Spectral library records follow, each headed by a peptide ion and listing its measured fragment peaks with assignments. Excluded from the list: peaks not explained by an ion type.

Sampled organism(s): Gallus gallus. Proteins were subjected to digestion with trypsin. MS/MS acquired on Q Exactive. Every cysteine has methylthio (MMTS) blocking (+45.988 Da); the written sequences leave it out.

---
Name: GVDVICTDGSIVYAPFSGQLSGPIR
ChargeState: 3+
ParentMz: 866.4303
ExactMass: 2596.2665
peaks:
- [120.080, 163, "imm. F"]
- [129.100, 156, "a2"]
- [136.076, 339, "imm. Y"]
- [155.081, 19, "internal GP"]
- [175.119, 67, "y1"]
- [201.123, 27, "internal SI"]
- [217.134, 141, "internal PF-CO"]
- [245.129, 76, "internal PF"]
- [272.124, 370, "b3"]
- [328.187, 33, "internal DVI"]
- [357.214, 18, "internal GSIV"]
- [368.229, 19, "y3-NH3"]
- [371.193, 174, "b4"]
- [442.276, 117, "y4"]
- [529.310, 155, "y5"]
- [570.811, 41, "y11-H2O++"]
- [579.814, 335, "y11++"]
- [615.334, 61, "y12++"]
- [642.394, 83, "y6"]
- [827.475, 181, "y8"]
- [914.506, 259, "y9"]
- [1061.576, 153, "y10"]
- [1088.472, 51, "b11-H2O"]
- [1106.480, 27, "b11"]
- [1141.595, 43, "y11-NH3"]
- [1158.627, 999, "y11"]
- [1187.541, 24, "b12-H2O"]
- [1229.666, 174, "y12"]
- [1392.725, 206, "y13"]
Match confidence: 0.99

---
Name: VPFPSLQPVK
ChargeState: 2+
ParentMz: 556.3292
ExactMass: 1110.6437
peaks:
- [101.071, 29, "imm. Q"]
- [120.081, 326, "imm. F"]
- [129.101, 202, "y1-H2O"]
- [147.113, 142, "y1"]
- [169.134, 334, "a2"]
- [173.129, 18, "internal SL-CO"]
- [197.129, 395, "b2"]
- [201.123, 25, "internal SL"]
- [217.134, 575, "internal PF-CO"]
- [226.117, 11, "internal QP"]
- [245.129, 252, "internal PF"]
- [280.166, 62, "internal PSL-H2O"]
- [298.176, 95, "internal PSL"]
- [343.233, 295, "y3"]
- [384.735, 318, "y7++"]
- [426.235, 194, "internal PSLQ"]
- [454.266, 52, "y4-NH3"]
- [458.267, 48, "y8++"]
- [471.293, 37, "y4"]
- [506.796, 39, "y9++"]
- [523.288, 28, "internal PSLQP"]
- [584.378, 37, "y5"]
- [622.356, 38, "internal PSLQPV"]
- [671.413, 112, "y6"]
- [751.436, 31, "y7-NH3"]
- [768.461, 999, "y7"]
- [915.530, 227, "y8"]
- [1012.583, 63, "y9"]
Match confidence: 0.99

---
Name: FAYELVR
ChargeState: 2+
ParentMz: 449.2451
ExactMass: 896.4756
peaks:
- [120.081, 999, "imm. F"]
- [136.076, 244, "imm. Y"]
- [175.118, 163, "y1"]
- [191.118, 247, "a2"]
- [207.114, 143, "internal AY-CO"]
- [213.160, 23, "internal LV"]
- [215.140, 24, "internal EL-CO"]
- [219.113, 79, "b2"]
- [235.109, 43, "internal AY"]
- [243.135, 17, "internal EL"]
- [257.161, 49, "y2-NH3"]
- [265.118, 33, "internal YE-CO"]
- [274.187, 28, "y2"]
- [293.114, 73, "internal YE"]
- [387.272, 120, "y3"]
- [406.198, 36, "internal YEL"]
- [516.315, 142, "y4"]
- [679.378, 360, "y5"]
- [750.417, 218, "y6"]
Match confidence: 0.99

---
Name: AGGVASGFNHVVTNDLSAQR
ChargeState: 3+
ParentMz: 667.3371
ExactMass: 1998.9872
peaks:
- [101.071, 272, "a2"]
- [110.072, 541, "imm. H"]
- [120.082, 337, "imm. F"]
- [175.119, 245, "y1"]
- [257.158, 828, "a4"]
- [285.155, 287, "b4"]
- [292.129, 260, "internal SGF"]
- [461.248, 212, "y4"]
- [574.328, 366, "y5"]
- [620.326, 198, "y11++"]
- [689.368, 109, "y6"]
- [779.390, 186, "y14++"]
- [803.396, 182, "y7"]
- [814.396, 171, "y15-NH3++"]
- [822.906, 449, "y15++"]
- [849.916, 326, "y16-NH3++"]
- [858.426, 806, "y16++"]
- [898.410, 93, "b10"]
- [904.450, 639, "y8"]
- [907.946, 92, "y17++"]
- [936.471, 100, "y18++"]
- [964.977, 95, "y19++"]
- [1003.516, 999, "y9"]
- [1102.585, 445, "y10"]
- [1239.658, 122, "y11"]
Match confidence: 0.99